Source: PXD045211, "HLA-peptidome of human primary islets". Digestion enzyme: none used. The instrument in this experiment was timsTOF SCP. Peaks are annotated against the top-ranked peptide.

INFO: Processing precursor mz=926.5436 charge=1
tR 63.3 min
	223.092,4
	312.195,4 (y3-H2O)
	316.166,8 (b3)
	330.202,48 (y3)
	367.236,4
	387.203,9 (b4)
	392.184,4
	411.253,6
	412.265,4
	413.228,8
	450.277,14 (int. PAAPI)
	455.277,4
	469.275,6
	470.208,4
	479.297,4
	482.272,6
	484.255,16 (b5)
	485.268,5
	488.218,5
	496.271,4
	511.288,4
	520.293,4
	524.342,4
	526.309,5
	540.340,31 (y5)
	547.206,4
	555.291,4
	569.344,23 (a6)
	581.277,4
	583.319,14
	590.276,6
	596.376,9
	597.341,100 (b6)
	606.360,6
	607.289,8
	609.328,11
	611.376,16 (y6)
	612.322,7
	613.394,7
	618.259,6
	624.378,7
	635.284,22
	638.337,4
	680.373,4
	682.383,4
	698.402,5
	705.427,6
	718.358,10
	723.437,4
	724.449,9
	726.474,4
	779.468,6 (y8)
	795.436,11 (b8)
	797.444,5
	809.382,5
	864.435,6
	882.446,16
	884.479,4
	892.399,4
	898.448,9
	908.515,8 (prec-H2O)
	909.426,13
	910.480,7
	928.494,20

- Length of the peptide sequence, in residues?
  9 residues long.

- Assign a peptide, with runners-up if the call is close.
  FPAAPIPTL
Assignment confidence: 0.99

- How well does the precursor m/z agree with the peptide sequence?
  From the calculated m/z, 926.5346, an error of +9.7 ppm follows.

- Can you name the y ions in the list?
  y3, y5, y6 and y8.